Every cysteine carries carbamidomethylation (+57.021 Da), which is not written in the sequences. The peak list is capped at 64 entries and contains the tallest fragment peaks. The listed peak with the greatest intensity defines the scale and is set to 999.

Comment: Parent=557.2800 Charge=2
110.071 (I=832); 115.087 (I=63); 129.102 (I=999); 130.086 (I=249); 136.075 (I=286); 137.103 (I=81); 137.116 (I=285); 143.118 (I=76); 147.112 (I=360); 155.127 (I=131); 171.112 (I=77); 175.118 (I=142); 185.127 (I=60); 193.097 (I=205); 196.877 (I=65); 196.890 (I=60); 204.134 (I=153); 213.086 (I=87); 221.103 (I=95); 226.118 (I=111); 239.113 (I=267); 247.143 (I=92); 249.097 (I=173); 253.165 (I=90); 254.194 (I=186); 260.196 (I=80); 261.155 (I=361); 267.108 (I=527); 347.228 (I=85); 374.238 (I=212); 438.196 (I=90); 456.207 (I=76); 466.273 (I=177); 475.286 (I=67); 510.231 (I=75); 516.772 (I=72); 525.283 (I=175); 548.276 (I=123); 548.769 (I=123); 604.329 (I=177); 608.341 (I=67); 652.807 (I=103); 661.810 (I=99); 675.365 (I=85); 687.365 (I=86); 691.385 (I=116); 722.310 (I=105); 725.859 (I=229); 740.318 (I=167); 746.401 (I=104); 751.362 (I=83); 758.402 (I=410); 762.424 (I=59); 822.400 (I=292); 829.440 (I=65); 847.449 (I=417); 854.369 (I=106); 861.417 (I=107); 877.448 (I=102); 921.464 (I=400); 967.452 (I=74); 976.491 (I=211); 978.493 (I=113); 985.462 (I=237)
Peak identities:
m/z 147.112: y(1)+
m/z 204.134: y(2)+
m/z 261.155: y(3)+
m/z 374.238: y(4)+
m/z 604.329: y(6)+
m/z 675.365: y(7)+
m/z 746.401: y(8)+
m/z 847.449: y(9)+
m/z 976.491: y(10)+
m/z 267.108: b(2)+
m/z 510.231: b(5)+
m/z 740.318: b(7)+
m/z 967.452: b(10)+
m/z 129.102: y(1)-H2O+
m/z 130.086: y(1)-NH3+
m/z 829.440: y(9)-H2O+
m/z 249.097: b(2)-H2O+
m/z 722.310: b(7)-H2O+
m/z 239.113: a(2)+
m/z 548.276: prec-H2O++
m/z 548.769: prec-NH3++
m/z 143.118: int IG-CO
m/z 171.112: int IG
m/z 110.071: immonium H
Peptide call: HETAATEIGGK
Conf.: 0.99
Other possibilities: n/a
Modified residues: none | Monoisotopic mass: 1112.5462 Da | Error: -0.7 ppm | Precursor neutral mass: 1112.545 Da | Order taken from the database: T6-E7

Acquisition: Species: Homo sapiens. Conditions of this sample: strain: HEK293; material: cells; extract: total proteome; method: SILAC labelling; fraction: 06. The proteins had been digested by trypsin. For these spectra the fragmentation method was HCD.